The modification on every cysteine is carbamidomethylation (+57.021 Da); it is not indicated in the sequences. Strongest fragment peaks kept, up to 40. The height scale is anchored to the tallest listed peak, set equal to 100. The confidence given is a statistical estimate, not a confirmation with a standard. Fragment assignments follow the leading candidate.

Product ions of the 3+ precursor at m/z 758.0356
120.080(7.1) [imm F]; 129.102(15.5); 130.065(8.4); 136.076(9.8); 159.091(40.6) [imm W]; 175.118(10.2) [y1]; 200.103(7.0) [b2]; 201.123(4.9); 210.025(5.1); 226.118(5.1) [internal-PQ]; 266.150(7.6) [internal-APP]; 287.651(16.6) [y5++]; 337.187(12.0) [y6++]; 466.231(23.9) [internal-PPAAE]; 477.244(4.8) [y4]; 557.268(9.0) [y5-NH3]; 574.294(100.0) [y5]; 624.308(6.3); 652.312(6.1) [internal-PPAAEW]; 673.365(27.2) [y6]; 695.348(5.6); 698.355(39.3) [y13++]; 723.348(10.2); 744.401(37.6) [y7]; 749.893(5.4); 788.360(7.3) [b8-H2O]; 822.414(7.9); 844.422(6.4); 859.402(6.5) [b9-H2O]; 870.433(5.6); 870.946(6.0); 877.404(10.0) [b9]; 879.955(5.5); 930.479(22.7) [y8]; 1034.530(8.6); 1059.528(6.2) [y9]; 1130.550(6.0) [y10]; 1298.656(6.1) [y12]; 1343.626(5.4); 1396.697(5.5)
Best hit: AQSFDVASAPPAAEWAVPQSSR [99%]
Chemical formula: C100H150N28O33
Calculated mass: 2271.0920 Da
Intensity explained: 77%
Bonds covered: 11 of 21
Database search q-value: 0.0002
Protein: Intersectin-1 (Itsn1, Q9Z0R4)
Location: 201-222
Protein's organism: Mus musculus
Residues whose order the peaks leave open: A1-Q2, S3-A9, P11-A12, Q19-S21

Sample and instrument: In terms of species, the sample is from Mus musculus. Conditions of this sample: material: keratinocytes; genotype: Cre-inducible TurboID-MAP3K1 transgenic. Proteins were subjected to digestion with trypsin. How were the spectra acquired? On Orbitrap Eclipse, using HCD.